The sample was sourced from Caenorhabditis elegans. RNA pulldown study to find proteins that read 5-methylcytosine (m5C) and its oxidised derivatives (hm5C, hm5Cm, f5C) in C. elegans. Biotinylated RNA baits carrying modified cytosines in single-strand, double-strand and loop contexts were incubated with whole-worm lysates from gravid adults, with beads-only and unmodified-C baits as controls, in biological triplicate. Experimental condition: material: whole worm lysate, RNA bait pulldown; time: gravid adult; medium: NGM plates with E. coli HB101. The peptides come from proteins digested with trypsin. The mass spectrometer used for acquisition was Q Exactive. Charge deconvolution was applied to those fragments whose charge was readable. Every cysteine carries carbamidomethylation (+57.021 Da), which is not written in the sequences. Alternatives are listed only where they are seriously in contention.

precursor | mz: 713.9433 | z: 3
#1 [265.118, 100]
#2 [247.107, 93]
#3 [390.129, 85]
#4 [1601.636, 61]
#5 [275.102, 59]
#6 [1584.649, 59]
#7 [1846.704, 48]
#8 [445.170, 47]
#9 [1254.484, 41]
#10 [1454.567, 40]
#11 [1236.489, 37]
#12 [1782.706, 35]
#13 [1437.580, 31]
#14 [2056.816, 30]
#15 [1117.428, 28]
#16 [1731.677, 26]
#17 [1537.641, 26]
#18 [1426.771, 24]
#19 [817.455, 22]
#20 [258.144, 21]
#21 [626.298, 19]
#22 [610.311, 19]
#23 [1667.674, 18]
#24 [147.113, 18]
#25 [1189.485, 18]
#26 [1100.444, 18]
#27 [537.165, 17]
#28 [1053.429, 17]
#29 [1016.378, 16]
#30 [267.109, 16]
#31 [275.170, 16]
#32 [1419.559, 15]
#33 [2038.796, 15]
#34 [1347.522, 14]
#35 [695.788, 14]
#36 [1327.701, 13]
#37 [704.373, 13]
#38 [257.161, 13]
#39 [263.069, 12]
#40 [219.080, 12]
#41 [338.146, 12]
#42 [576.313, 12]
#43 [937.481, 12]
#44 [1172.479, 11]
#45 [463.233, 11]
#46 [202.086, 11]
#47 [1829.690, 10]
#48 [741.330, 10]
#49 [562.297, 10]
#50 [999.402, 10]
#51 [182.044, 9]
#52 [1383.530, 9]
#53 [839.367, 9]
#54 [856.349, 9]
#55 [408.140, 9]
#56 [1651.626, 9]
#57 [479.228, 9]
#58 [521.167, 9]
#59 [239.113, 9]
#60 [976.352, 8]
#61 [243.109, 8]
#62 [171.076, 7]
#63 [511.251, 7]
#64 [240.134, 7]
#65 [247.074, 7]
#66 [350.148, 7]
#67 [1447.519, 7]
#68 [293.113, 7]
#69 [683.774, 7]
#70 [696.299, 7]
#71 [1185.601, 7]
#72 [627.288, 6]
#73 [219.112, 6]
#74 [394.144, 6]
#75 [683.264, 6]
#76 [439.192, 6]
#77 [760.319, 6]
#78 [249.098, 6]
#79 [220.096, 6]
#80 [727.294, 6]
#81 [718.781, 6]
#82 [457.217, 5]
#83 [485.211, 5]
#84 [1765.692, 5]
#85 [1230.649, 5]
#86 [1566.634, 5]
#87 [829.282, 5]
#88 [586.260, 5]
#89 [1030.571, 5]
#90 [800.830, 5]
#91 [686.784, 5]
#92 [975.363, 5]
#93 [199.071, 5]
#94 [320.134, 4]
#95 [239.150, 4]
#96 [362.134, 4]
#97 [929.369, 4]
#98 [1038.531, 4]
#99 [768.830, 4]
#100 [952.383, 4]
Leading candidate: EYDMFAEHTCN[+0.9840]DFGM[+15.9949]QK
Est. probability: 0.99
Precursor error: +2.8 ppm | Explained intensity: 42% | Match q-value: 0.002 | Species: Caenorhabditis elegans | Order not shown by the fragments: E1-Y2, G14-M15
Peak annotations: 147.11 y1+, 257.16 y2-H2O+, 258.14 y2-NH3+, 265.12 a2+, 275.10 b2-H2O+, 275.17 y2+, 293.11 b2+, 320.13 int AEH-H2O, 338.15 int AEH, 390.13 b3-H2O+, 394.14 int DMF, 408.14 b3+, 439.19 int AEHT, 479.23 y4+, 485.21 int FAEH, 521.17 b4-H2O+, 562.30 y5-CH4SO+, 626.30 y5+, 683.26 y11-H2O++, 718.78 y12-H2O++, 741.33 y6+, 856.35 y7+, 952.38 y8-CH4SO+, 1016.38 y8+, 1053.43 y9-CH4SO+, 1117.43 y9+, 1254.48 y10+, 1383.53 y11+, 1454.57 y12+, 1537.64 y13-CH4SO+, 1601.64 y13+, 1829.69 y15-H2O+